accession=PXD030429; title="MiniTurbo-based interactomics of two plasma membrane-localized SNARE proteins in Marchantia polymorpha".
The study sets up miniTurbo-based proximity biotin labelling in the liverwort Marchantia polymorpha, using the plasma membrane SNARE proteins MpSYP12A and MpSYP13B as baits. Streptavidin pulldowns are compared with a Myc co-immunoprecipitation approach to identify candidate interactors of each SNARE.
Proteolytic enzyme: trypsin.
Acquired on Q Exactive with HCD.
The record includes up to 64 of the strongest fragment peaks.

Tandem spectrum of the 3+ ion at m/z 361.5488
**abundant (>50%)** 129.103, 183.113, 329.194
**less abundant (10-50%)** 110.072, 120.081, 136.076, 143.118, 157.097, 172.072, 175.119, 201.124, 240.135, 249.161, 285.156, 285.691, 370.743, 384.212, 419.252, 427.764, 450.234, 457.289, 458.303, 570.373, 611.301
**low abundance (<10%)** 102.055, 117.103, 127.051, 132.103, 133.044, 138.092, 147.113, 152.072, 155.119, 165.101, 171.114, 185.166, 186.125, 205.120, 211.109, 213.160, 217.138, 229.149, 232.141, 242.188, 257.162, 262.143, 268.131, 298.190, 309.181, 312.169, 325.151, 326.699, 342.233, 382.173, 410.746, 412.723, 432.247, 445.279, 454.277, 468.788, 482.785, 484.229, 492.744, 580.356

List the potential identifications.
EVNGIIKPGR (confidence 0.99)

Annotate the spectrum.
102.055	a1
165.101	y3++
175.119	y1
201.124	a2
211.109	b2-H2O
229.149	y4++
232.141	y2
285.156	int NGI
285.691	y5++
312.169	y3-NH3
325.151	b3-H2O
329.194	y3
342.233	y6++
370.743	y7++
382.173	b4-H2O
419.252	y8-NH3++
427.764	y8++
457.289	y4
468.788	y9-NH3++
570.373	y5

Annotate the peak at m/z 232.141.
Assignment for m/z 232.141: y2, i.e. the last 2 residues (GR), charge 1+.